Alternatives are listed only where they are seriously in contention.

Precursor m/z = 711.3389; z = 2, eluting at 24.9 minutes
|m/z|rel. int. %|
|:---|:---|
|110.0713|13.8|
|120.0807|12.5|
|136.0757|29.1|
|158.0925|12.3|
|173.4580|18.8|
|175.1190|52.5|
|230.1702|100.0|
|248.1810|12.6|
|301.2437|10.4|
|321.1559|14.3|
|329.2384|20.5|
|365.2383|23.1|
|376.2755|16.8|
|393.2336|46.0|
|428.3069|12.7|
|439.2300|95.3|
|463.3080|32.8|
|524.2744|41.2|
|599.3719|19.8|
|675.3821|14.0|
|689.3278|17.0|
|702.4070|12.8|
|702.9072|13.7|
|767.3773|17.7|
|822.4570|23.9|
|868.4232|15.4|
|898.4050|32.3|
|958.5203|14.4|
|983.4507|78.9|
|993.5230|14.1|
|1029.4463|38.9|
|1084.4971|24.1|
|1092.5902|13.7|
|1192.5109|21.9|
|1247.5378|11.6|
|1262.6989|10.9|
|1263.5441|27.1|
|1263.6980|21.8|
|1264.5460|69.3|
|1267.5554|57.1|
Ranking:
1. (+229.16)-YMWGTDTYR [high, 99%]
Mods: a TMT 6/10/11-plex tag on the N-terminus
Elemental formula: C62[13C]4H93N14[15N]O18S
Theoretical neutral mass: 1420.6648 Da
Mass error: -1.1 ppm
Share of listed intensity explained: 55%
Cleavages seen: 7 of 8
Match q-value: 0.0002
Source protein: Ubiquitin conjugation factor E4 A (UBE4A, Q14139)
Measured neutral mass: 1420.663 Da
Marked peaks:
| m/z | ion |
|---|---|
| 230.1702 | intact tag |
| 439.2300 | y3 |
| 983.4507 | b6 |
| 175.1190 | y1 |
| 393.2336 | b1 |
| 524.2744 | b2 |
| 1029.4463 | y8 |
| 898.4050 | y7 |
| 136.0757 | imm. Y |
| 1084.4971 | b7 |
| 365.2383 | a1 |
| 767.3773 | b4 |
| 868.4232 | b5 |
| 321.1559 | y2-NH3 |
| 158.0925 | y1-NH3 |

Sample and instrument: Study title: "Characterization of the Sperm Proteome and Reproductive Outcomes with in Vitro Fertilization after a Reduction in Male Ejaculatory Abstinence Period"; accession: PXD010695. Sample origin: Homo sapiens. The sample: material: sperm from semen; clinical group: normal. The protein sample was treated with trypsin for digestion. Measured on Orbitrap Fusion (HCD).